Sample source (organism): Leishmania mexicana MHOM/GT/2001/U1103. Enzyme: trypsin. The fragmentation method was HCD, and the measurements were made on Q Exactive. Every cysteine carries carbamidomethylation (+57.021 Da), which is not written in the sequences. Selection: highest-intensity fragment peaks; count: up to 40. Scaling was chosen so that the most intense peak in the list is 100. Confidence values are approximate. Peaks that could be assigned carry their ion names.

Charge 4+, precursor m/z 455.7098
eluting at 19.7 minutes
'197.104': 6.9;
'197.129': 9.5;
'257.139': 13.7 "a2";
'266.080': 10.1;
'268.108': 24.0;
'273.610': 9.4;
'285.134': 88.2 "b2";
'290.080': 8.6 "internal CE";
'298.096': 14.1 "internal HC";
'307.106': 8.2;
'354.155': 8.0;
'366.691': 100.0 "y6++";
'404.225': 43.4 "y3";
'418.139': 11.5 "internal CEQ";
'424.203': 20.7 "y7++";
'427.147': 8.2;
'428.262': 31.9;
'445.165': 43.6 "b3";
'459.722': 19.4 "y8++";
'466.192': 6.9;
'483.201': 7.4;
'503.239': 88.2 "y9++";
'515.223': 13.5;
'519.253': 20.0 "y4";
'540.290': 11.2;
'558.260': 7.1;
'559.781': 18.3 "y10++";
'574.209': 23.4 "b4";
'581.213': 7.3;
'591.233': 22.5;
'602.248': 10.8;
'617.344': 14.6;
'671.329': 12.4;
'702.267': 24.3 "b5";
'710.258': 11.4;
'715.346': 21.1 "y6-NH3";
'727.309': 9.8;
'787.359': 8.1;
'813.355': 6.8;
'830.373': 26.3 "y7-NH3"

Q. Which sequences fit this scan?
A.
1) FHCEQLSADGRDTQR | secure, 99%